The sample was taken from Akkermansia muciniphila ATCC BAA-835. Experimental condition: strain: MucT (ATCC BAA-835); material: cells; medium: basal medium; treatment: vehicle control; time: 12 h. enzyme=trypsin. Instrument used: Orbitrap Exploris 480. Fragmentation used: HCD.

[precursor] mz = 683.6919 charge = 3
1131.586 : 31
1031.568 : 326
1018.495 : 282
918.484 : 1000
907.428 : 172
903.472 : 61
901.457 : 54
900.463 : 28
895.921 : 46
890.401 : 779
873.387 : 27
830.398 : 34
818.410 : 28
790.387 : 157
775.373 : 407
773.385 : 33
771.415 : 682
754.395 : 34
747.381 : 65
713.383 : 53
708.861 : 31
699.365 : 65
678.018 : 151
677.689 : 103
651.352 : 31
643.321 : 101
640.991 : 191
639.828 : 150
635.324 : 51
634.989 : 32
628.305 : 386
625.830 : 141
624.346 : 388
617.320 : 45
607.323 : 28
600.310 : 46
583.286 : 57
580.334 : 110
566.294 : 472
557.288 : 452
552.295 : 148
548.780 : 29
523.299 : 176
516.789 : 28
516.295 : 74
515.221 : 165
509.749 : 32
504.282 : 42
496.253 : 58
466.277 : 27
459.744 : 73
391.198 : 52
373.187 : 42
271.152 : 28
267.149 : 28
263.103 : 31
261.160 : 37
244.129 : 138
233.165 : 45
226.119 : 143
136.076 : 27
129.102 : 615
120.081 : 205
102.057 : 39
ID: NRDEIFDKLFFTGYRK
Chance of being right: 99%
Other candidates: nothing close
Precursor error: +2.9 ppm; Matched intensity: 79%; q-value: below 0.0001; Protein: Uncharacterized protein (Amuc_1910, B2UNK8); Protein positions: 231-246; Taxon: Akkermansia muciniphila; Neutral mass: 2048.054 Da
Assignments:
1131.586 : 31 <b9>
1031.568 : 326 <y8>
1018.495 : 282 <b8>
918.484 : 1000 <y7>
907.428 : 172 <unknown>
903.472 : 61 <unknown>
901.457 : 54 <y7-NH3>
900.463 : 28 <unknown>
895.921 : 46 <unknown>
890.401 : 779 <b7>
873.387 : 27 <unknown>
830.398 : 34 <unknown>
818.410 : 28 <unknown>
790.387 : 157 <unknown>
775.373 : 407 <b6>
773.385 : 33 <unknown>
771.415 : 682 <y6>
754.395 : 34 <y6-NH3>
747.381 : 65 <a6>
713.383 : 53 <unknown>
708.861 : 31 <unknown>
699.365 : 65 <unknown>
678.018 : 151 <p-NH3 3+>
677.689 : 103 <p-H2O 3+>
651.352 : 31 <unknown>
643.321 : 101 <unknown>
640.991 : 191 <unknown>
639.828 : 150 <b10 2+>
635.324 : 51 <unknown>
634.989 : 32 <unknown>
628.305 : 386 <b5>
625.830 : 141 <unknown>
624.346 : 388 <y5>
617.320 : 45 <unknown>
607.323 : 28 <y5-NH3>
600.310 : 46 <a5>
583.286 : 57 <unknown>
580.334 : 110 <y9 2+>
566.294 : 472 <b9 2+>
557.288 : 452 <b9-H2O 2+>
552.295 : 148 <unknown>
548.780 : 29 <unknown>
523.299 : 176 <y4>
516.789 : 28 <unknown>
516.295 : 74 <unknown>
515.221 : 165 <b4>
509.749 : 32 <b8 2+>
504.282 : 42 <int IFDK>
496.253 : 58 <unknown>
466.277 : 27 <y3>
459.744 : 73 <y7 2+>
391.198 : 52 <int FDK>
373.187 : 42 <unknown>
271.152 : 28 <b2>
267.149 : 28 <unknown>
263.103 : 31 <int FD>
261.160 : 37 <int IF>
244.129 : 138 <int DK>
233.165 : 45 <int IF-CO>
226.119 : 143 <unknown>
136.076 : 27 <imm Y>
129.102 : 615 <y1-H2O>
120.081 : 205 <imm F>
102.057 : 39 <unknown>